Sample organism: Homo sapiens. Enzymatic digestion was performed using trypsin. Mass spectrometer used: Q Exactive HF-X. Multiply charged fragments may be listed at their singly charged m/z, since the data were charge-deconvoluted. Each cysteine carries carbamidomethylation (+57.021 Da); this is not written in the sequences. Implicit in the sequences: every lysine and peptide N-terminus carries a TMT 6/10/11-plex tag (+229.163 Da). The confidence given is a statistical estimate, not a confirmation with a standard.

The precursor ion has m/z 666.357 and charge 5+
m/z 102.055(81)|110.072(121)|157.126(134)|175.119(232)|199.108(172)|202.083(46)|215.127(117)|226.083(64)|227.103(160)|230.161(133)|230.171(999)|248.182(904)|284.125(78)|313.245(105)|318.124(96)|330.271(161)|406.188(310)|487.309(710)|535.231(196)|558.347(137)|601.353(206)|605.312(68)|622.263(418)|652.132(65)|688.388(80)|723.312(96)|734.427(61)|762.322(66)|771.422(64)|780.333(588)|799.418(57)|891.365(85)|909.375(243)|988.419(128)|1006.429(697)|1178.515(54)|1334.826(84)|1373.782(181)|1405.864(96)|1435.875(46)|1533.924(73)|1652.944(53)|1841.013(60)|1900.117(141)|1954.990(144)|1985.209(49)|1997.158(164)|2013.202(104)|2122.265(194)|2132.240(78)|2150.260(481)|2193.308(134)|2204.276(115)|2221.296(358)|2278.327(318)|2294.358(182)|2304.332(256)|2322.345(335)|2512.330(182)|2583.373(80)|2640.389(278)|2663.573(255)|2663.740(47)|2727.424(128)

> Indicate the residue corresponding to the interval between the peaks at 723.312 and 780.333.
The spacing of 57.021 matches glycine (G), whose residue mass is 57.021.

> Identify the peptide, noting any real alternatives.
KENSGAAEKPVTIHATPEGTSEACR
Estimated confidence: 0.98

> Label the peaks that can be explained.
- Imm-E, 102.055
- Imm-H, 110.072
- y1, 175.119
- TP internal, 199.108
- NS internal, 202.083
- PE internal, 227.103
- whole tag, 230.171
- PEG internal, 284.125
- y2-NH3, 318.124
- y3, 406.188
- EK internal, 487.309
- y4, 535.231
- AEK internal, 558.347
- y5, 622.263
- y6, 723.312
- y7-H2O, 762.322
- y7, 780.333
- y8-H2O, 891.365
- y8, 909.375
- y9-H2O, 988.419
- y9, 1006.429
- y11, 1178.515
- b12, 1900.117
- a13, 1985.209
- b13, 2013.202
- a14, 2122.265
- b14-H2O, 2132.240
- b14, 2150.260
- a15, 2193.308
- b15-NH3, 2204.276
- b15, 2221.296
- a16, 2294.358
- b16-H2O, 2304.332
- b16, 2322.345